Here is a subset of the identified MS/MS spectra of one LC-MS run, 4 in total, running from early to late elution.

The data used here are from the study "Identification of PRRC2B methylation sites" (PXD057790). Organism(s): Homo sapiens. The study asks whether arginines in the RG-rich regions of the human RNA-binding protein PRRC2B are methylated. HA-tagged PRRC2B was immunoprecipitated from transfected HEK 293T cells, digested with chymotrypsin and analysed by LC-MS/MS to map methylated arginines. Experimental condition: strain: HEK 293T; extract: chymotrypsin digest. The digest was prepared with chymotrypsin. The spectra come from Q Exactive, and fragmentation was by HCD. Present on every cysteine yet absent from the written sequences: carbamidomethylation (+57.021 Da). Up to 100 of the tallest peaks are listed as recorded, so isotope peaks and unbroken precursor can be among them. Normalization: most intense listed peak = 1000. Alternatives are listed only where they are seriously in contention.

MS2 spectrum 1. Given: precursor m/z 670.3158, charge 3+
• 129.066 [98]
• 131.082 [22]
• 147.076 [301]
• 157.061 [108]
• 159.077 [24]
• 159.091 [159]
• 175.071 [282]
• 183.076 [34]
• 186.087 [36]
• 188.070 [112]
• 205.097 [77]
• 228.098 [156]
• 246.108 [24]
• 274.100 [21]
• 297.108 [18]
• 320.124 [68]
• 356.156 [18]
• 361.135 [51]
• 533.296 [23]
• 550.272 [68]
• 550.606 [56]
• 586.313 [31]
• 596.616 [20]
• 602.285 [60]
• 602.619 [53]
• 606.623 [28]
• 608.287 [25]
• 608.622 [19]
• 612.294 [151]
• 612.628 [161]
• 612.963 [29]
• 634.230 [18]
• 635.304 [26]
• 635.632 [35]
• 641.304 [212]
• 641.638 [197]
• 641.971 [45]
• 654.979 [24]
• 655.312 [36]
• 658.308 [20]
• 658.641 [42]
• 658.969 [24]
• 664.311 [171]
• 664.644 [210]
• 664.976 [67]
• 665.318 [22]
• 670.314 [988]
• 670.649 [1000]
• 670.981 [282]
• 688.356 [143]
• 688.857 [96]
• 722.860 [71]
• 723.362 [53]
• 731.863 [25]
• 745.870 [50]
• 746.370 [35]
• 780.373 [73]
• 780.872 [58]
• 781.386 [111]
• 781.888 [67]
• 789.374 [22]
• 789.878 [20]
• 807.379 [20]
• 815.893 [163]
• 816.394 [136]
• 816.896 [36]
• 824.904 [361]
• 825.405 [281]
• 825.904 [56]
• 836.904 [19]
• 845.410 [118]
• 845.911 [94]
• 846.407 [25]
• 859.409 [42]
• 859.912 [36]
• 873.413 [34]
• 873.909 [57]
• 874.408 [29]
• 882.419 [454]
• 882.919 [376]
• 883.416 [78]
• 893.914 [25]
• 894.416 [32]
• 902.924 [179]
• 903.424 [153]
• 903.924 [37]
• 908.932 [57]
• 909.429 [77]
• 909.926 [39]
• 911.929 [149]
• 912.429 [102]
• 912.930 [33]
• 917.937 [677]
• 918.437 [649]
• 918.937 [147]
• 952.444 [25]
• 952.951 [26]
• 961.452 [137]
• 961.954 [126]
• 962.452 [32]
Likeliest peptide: SSADSADAKRTREEGKDW [99%]
Mods: none; Monoisotopic mass: 2007.9246 Da; Protein match: Protein PRRC2B (PRRC2B, Q5JSZ5)
Fragment matches:
131.082 → int SA-28
147.076 → a2
157.061 → b2-18
159.077 → int SA
159.091 → imm(W)
175.071 → b2
205.097 → y1
228.098 → b3-18
246.108 → b3
320.124 → y2
361.135 → b4
612.294 → y16(3+)
612.628 → y16(3+) iso1
612.963 → y16(3+) iso2
634.230 → b7
641.304 → y17(3+)
641.638 → y17(3+) iso1
641.971 → y17(3+) iso2
664.311 → parent-18(3+)
664.644 → parent-18(3+) iso1
664.976 → parent-18(3+) iso2
670.314 → parent(3+)
670.649 → parent(3+) iso1
670.981 → parent(3+) iso2
688.356 → y11(2+)
688.857 → y11(2+) iso1
745.870 → y12(2+)
746.370 → y12(2+) iso1
781.386 → y13(2+)
781.888 → y13(2+) iso1
815.893 → y14-18(2+)
816.394 → y14-18(2+) iso1
816.896 → y14-18(2+) iso2
824.904 → y14(2+)
825.405 → y14(2+) iso1
825.904 → y14(2+) iso2
836.904 → b16-17(2+)
845.410 → b16(2+)
845.911 → b16(2+) iso1
846.407 → b16(2+) iso2
873.413 → y15-18(2+)
873.909 → y15-17(2+)
874.408 → y15-17(2+) iso1
882.419 → y15(2+)
882.919 → y15(2+) iso1
883.416 → y15(2+) iso2
893.914 → b17-18(2+)
894.416 → b17-17(2+)
902.924 → b17(2+)
903.424 → b17(2+) iso1
903.924 → b17(2+) iso2
908.932 → y16-18(2+)
909.429 → y16-17(2+)
909.926 → y16-17(2+) iso1
917.937 → y16(2+)
918.437 → y16(2+) iso1
918.937 → y16(2+) iso2
952.444 → y17-18(2+)
952.951 → y17-18(2+) iso1
961.452 → y17(2+)
961.954 → y17(2+) iso1
962.452 → y17(2+) iso2

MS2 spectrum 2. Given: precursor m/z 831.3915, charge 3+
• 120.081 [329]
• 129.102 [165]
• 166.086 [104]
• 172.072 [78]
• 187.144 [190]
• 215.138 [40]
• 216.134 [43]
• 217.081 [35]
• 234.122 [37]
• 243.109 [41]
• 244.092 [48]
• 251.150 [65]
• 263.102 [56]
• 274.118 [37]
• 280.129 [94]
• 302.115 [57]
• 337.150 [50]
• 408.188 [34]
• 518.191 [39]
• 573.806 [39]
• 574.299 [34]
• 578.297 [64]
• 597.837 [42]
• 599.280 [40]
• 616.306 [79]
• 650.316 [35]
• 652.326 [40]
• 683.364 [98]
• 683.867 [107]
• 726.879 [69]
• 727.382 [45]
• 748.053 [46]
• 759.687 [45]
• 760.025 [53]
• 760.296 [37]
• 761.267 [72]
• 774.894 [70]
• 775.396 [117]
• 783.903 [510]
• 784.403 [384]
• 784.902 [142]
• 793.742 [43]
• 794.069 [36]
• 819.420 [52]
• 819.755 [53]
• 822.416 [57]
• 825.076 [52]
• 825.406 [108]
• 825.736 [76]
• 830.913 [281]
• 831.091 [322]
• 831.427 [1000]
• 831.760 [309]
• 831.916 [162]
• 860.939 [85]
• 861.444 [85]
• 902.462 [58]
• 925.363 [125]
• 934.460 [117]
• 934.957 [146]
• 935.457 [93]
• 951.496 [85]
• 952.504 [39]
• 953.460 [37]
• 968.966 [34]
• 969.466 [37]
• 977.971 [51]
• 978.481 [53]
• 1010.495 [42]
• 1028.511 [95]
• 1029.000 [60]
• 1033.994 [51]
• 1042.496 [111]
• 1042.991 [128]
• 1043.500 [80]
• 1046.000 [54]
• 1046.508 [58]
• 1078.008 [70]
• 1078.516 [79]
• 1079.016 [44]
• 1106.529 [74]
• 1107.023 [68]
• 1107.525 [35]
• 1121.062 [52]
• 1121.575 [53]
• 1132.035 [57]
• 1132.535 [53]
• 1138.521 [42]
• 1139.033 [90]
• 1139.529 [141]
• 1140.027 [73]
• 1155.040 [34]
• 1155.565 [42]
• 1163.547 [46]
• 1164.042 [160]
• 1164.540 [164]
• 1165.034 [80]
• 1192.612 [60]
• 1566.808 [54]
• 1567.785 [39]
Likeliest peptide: SKANSQPSAGRAPISNPGM(ox)SEAGNF isolated at M+1 [98%]
Mods: oxidation on M19; Monoisotopic mass: 2490.1557 Da; Protein match: Replication protein A 32 kDa subunit (RPA2, P15927)
Fragment matches:
120.081 → imm(F)
166.086 → y1
172.072 → int GN
216.134 → b2
217.081 → int SE
243.109 → int AGN
263.102 → y2-17
280.129 → y2
302.115 → int PGM(ox)
337.150 → y3
408.188 → y4
518.191 → int PGM(ox)SE
578.297 → b12(2+)
599.280 → b6-17
616.306 → b6
683.364 → b14(2+)
683.867 → b14(2+) iso1
726.879 → b15(2+)
727.382 → b15(2+) iso1
774.894 → b16-18(2+)
775.396 → b16-17(2+)
783.903 → b16(2+)
784.403 → b16(2+) iso1
784.902 → b16(2+) iso2
860.939 → b18(2+)
861.444 → b18(2+) iso1
925.363 → y9
934.460 → b19(2+)
934.957 → b19(2+) iso1
935.457 → b19(2+) iso2
968.966 → b20-18(2+)
969.466 → b20-18(2+) iso1
977.971 → b20(2+)
978.481 → b20(2+) iso1
1033.994 → b21-17(2+)
1042.496 → b21(2+)
1042.991 → b21(2+) iso1
1043.500 → b21(2+) iso2
1078.008 → b22(2+)
1078.516 → b22(2+) iso1
1079.016 → b22(2+) iso2
1106.529 → b23(2+)
1107.023 → b23(2+) iso1
1107.525 → b23(2+) iso2
1138.521 → y23(2+)
1155.040 → b24-17(2+)
1163.547 → b24(2+)
1164.042 → b24(2+) iso1
1164.540 → b24(2+) iso2
1165.034 → b24(2+) iso3
1566.808 → b16

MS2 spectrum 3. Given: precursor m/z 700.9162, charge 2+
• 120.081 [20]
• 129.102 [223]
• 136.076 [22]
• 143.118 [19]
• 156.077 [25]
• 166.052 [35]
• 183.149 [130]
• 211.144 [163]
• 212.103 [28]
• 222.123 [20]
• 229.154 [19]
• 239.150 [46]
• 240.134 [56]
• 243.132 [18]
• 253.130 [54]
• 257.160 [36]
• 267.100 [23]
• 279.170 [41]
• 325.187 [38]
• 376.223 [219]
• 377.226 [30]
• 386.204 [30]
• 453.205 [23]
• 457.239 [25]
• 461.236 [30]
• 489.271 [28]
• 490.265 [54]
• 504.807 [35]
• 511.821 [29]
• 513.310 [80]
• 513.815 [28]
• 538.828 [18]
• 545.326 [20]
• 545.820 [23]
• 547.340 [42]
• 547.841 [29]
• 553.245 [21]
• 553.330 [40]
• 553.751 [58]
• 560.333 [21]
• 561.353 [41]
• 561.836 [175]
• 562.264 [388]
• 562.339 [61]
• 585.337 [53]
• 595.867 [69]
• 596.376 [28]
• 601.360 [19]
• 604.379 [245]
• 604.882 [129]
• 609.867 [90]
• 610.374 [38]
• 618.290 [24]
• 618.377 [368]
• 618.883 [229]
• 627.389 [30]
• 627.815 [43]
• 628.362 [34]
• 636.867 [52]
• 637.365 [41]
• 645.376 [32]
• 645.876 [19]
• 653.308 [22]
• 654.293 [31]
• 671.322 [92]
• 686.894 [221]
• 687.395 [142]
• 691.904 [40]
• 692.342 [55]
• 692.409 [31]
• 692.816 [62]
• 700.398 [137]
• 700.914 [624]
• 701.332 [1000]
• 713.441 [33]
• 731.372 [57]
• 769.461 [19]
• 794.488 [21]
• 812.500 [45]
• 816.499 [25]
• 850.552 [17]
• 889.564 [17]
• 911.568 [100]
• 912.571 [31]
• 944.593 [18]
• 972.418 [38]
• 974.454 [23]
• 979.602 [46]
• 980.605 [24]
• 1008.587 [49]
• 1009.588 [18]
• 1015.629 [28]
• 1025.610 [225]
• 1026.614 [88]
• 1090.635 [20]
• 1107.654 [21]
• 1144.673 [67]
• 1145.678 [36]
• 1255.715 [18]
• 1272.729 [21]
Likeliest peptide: KQEAKKVVNPLF [99%]
Mods: none; Monoisotopic mass: 1399.8187 Da; Protein match: Large ribosomal subunit protein eL8 (RPL7A, P62424)
Fragment matches:
120.081 → imm(F)
183.149 → int PL-28
211.144 → int PL
212.103 → int NP
239.150 → b2-18
240.134 → b2-17
257.160 → b2
279.170 → y2
325.187 → int NPL
376.223 → y3
377.226 → y3 iso1
386.204 → b3
457.239 → b4
490.265 → y4
513.310 → b9(2+)
513.815 → b9(2+) iso1
561.836 → b10(2+)
562.339 → b10(2+) iso1
585.337 → b5
609.867 → b11-17(2+)
610.374 → b11-17(2+) iso1
618.377 → b11(2+)
618.883 → b11(2+) iso1
628.362 → y11-17(2+)
636.867 → y11(2+)
637.365 → y11(2+) iso1
700.914 → parent(2+)
794.488 → b7-18
812.500 → b7
816.499 → y7
911.568 → b8
912.571 → b8 iso1
944.593 → y8
1008.587 → b9-17
1009.588 → b9-17 iso1
1015.629 → y9
1025.610 → b9
1026.614 → b9 iso1
1144.673 → y10
1145.678 → y10 iso1
1255.715 → y11-17
1272.729 → y11

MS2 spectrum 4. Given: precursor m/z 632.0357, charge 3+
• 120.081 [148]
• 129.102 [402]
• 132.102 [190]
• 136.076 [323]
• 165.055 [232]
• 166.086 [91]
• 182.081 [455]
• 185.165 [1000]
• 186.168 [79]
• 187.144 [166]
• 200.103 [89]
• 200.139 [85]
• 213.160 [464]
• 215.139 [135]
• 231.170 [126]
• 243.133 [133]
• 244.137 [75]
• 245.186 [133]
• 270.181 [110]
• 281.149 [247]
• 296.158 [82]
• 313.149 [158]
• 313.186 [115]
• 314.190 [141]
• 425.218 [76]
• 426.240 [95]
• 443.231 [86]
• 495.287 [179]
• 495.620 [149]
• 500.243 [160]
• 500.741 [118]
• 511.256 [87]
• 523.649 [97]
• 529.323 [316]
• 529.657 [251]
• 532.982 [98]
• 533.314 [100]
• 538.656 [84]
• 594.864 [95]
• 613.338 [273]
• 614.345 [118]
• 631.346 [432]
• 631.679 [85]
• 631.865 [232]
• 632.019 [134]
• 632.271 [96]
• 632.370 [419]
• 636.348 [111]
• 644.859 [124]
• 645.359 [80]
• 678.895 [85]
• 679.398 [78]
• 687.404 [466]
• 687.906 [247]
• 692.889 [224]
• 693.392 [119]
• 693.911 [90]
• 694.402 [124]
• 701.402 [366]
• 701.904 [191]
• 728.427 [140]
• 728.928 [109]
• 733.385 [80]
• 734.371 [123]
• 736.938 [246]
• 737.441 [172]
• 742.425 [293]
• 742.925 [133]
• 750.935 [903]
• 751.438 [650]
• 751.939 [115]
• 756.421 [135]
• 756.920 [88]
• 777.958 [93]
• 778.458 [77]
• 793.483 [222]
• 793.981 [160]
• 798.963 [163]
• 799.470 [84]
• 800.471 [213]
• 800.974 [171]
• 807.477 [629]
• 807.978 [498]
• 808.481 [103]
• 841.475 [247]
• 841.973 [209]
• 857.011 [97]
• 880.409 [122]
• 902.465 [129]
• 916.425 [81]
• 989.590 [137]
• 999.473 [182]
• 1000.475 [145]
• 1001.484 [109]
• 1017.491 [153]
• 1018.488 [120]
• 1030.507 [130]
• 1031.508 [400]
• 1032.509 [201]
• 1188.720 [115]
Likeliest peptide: IVGIIRHAEKAPTNIVY [99%]
Mods: none; Monoisotopic mass: 1893.0836 Da; Protein match: Replication protein A 32 kDa subunit (RPA2, P15927)
Fragment matches:
136.076 → imm(Y)
182.081 → y1
185.165 → a2
186.168 → a2 iso1
213.160 → b2
270.181 → b3
281.149 → y2
313.149 → int PTN
594.864 → b11(2+)
693.911 → b13(2+)
742.425 → b14-17(2+)
742.925 → b14-17(2+) iso1
750.935 → b14(2+)
751.438 → b14(2+) iso1
751.939 → b14(2+) iso2
756.421 → y13(2+)
756.920 → y13(2+) iso1
798.963 → b15-17(2+)
799.470 → b15-17(2+) iso1
807.477 → b15(2+)
807.978 → b15(2+) iso1
808.481 → b15(2+) iso2
841.475 → y15(2+)
841.973 → y15(2+) iso1
857.011 → b16(2+)
989.590 → b9
1188.720 → b11